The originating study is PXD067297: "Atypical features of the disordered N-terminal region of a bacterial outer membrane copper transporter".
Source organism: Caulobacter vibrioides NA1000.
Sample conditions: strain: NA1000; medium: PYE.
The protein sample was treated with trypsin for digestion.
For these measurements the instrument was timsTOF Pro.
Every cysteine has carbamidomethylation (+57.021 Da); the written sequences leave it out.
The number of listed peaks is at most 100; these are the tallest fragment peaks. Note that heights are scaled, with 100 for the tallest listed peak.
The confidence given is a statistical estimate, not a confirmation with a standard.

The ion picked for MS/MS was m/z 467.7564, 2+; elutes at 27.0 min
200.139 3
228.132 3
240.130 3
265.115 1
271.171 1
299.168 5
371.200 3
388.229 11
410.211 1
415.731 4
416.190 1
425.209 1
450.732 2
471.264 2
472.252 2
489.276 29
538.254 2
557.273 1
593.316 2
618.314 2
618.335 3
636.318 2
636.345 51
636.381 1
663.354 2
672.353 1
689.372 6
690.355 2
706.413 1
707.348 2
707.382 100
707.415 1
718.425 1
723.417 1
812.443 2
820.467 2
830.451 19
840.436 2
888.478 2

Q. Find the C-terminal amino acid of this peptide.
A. That is arginine (R).

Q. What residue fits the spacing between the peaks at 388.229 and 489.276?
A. The gap equals 101.047 and corresponds to threonine (T), which has a residue mass of 101.048.

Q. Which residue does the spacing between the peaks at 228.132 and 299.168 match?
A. The distance between the peaks is 71.036, which fits the residue mass of alanine (A), 71.037.

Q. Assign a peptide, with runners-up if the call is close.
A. NLAFTGGVR (prob. 0.99)

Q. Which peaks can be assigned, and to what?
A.
- 388.23: y4
- 489.28: y5 +T
- 636.35: y6 +F
- 707.38: y7 +A
- 820.47: y8 +L
- 228.13: b2 +NL
- 299.17: b3 +A
- 371.20: y4-NH3
- 471.26: y5-H2O
- 472.25: y5-NH3
- 618.34: y6-H2O
- 689.37: y7-H2O
- 690.36: y7-NH3
- 200.14: a2

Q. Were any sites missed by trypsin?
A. The peptide contains none.

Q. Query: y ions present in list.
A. y4, y5, y6, y7 and y8.